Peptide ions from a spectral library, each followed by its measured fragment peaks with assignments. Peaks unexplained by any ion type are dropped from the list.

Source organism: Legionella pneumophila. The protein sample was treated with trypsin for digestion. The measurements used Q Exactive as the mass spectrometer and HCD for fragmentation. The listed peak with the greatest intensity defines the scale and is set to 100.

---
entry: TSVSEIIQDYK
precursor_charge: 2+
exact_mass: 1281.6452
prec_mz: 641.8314
Mz: [101.071, 102.055, 129.102, 136.076, 147.113, 161.092, 171.077, 189.087, 270.145, 310.176, 330.166, 357.177, 425.203, 443.250, 486.219, 535.252, 536.235, 553.262, 666.346, 779.430, 908.473, 995.505, 1094.574]
h: [27, 13, 37, 37, 21, 37, 27, 65, 43, 32, 17, 19, 23, 10, 9, 11, 12, 28, 47, 30, 22, 100, 25]
ann: ["imm. Q", "imm. E", "y_1-18", "imm. Y", "y_1", "a_2", "b_2-18", "b_2", "b_3-18", "y_2", "internal SEI", "b_4-18", "y_3", "internal SEII", "b_5-18", "y_4-18", "y_4-17", "y_4", "y_5", "y_6", "y_7", "y_8", "y_9"]
Certainty: secure, 99%

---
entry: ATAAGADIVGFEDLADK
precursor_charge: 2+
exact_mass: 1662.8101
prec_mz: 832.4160
Mz: [120.081, 129.102, 145.097, 147.113, 155.082, 173.092, 200.103, 226.119, 229.118, 244.093, 244.129, 262.140, 271.140, 287.171, 297.156, 300.155, 301.151, 315.130, 315.166, 333.177, 354.177, 357.176, 372.188, 425.214, 443.225, 446.261, 540.242, 558.252, 561.289, 653.326, 671.336, 690.331, 837.399, 894.421, 993.490, 1106.573, 1221.601, 1292.636, 1349.659, 1420.697, 1491.731]
h: [7, 9, 13, 9, 31, 18, 13, 92, 5, 7, 34, 13, 9, 10, 7, 6, 5, 21, 19, 19, 25, 8, 13, 21, 8, 17, 9, 18, 18, 12, 8, 14, 14, 100, 80, 25, 35, 17, 36, 10, 5]
ann: ["imm. F", "y_1-18", "a_2", "y_1", "b_2-18", "b_2", "internal AAG", "b_3-18", "internal DI", "internal GAD", "b_3", "y_2", "internal AAGA", "a_4", "b_4-18", "internal ADI", "internal TAAG", "internal AGAD", "b_4", "y_3", "b_5-18", "internal GADI", "b_5", "b_6-18", "b_6", "y_4", "b_7-18", "b_7", "y_5", "b_8-18", "b_8", "y_6", "y_7", "y_8", "y_9", "y_10", "y_11", "y_12", "y_13", "y_14", "y_15"]
Certainty: secure, 99%

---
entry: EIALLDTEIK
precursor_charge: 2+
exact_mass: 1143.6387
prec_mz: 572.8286
Mz: [102.055, 129.102, 147.113, 157.134, 185.129, 215.139, 225.124, 231.097, 243.134, 260.197, 296.160, 314.171, 346.124, 371.229, 389.239, 409.245, 459.208, 490.287, 605.314, 718.399, 831.484, 885.486, 902.520]
h: [11, 19, 11, 18, 19, 100, 10, 5, 22, 17, 18, 15, 9, 6, 5, 13, 12, 26, 44, 74, 25, 6, 56]
ann: ["a_1", "y_1-18", "y_1", "internal IA-28", "internal IA", "a_2", "b_2-18", "internal TE", "b_2", "y_2", "b_3-18", "b_3", "internal DTE", "y_3-18", "y_3", "b_4-18", "internal LDTE", "y_4", "y_5", "y_6", "y_7", "y_8-17", "y_8"]
Certainty: secure, 99%

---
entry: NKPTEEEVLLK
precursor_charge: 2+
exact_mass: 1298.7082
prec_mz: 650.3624
Mz: [129.102, 130.086, 147.113, 225.135, 226.119, 243.145, 260.197, 328.150, 373.281, 457.193, 472.349, 529.293, 586.236, 593.341, 601.392, 641.849, 685.304, 730.435, 859.478, 927.441, 960.525, 1039.568, 1057.578]
h: [85, 5, 12, 11, 56, 19, 7, 3, 4, 5, 4, 14, 9, 4, 3, 4, 14, 3, 5, 3, 7, 4, 100]
ann: ["y_1-18", "y_1-17", "y_1", "b_2-18", "b_2-17", "b_2", "y_2", "internal PTE", "y_3", "internal PTEE", "y_4", "y_9^2", "internal PTEEE", "y_10^2", "y_5", "p-17^2", "internal PTEEEV", "y_6", "y_7", "b_8", "y_8", "y_9-18", "y_9"]
Certainty: secure, 99%

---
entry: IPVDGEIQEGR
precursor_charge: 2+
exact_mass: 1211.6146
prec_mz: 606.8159
Mz: [158.093, 169.134, 175.119, 183.149, 187.108, 197.129, 211.144, 215.103, 232.141, 302.098, 310.213, 312.155, 361.183, 369.176, 425.239, 489.242, 498.219, 541.268, 550.273, 602.326, 611.305, 731.369, 788.390, 886.396, 903.418, 984.475, 1002.486, 1099.538]
h: [2, 56, 2, 20, 1, 30, 26, 2, 11, 2, 5, 19, 6, 2, 4, 11, 6, 2, 57, 18, 4, 6, 37, 1, 100, 2, 52, 21]
ann: ["y_1-17", "internal PV-28", "y_1", "a_2", "internal VD-28", "internal PV", "b_2", "internal VD", "y_2", "internal DGE", "b_3", "internal PVD", "y_3", "internal PVDG", "b_4", "y_4", "internal PVDGE", "y_10-18^2", "y_10^2", "y_5", "b_6", "y_6", "y_7", "y_8-17", "y_8", "y_9-18", "y_9", "y_10"]
Certainty: secure, 99%